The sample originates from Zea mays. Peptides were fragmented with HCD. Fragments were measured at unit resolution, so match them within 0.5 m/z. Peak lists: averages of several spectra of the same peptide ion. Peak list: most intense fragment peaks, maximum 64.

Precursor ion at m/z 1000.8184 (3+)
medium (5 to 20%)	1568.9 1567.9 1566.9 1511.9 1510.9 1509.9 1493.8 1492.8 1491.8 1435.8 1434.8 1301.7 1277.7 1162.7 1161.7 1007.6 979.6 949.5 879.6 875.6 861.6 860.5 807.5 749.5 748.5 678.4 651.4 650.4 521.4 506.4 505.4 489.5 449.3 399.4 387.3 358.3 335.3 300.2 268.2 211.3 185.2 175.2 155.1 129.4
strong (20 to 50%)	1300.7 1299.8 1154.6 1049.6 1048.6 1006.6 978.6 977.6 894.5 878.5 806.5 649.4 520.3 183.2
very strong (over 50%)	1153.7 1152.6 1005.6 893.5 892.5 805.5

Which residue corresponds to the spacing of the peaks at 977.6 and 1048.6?
The spacing of 71.0 matches alanine (A), whose residue mass is 71.0.

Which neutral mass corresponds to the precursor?
2999.433 Da, from (m/z − 1.00728) × 3.

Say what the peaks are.
175.2 (y1+); 335.3 (y2+); 449.3 (y3+); 489.5 (b9++); 506.4 (b4+); 520.3 (y4+); 521.4 (y4+ iso1); 649.4 (y5+); 650.4 (y5+ iso1); 678.4 (b6+); 748.5 (y6+); 749.5 (y6+ iso1); 805.5 (y7+); 806.5 (y7+ iso1); 860.5 (b8-H2O+); 875.6 (y8-NH3+); 878.5 (b8+); 892.5 (y8+); 893.5 (y8+ iso1); 977.6 (b9+); 978.6 (b9+ iso1); 1005.6 (y9+); 1006.6 (y9+ iso1); 1048.6 (b10+); 1049.6 (b10+ iso1); 1152.6 (y10+); 1161.7 (b11+); 1299.8 (y11+); 1434.8 (b14+); 1435.8 (b14+ iso1); 1491.8 (b15+); 1492.8 (y13-NH3+); 1493.8 (y13-NH3+ iso1); 1509.9 (y13+); 1566.9 (y14+)

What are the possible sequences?
1. KFDDGDTVVALDSAGPLFFISGVEANC(cam)R [99%]

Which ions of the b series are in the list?
b4, b6, b8, b9, b10, b11, b14 and b15.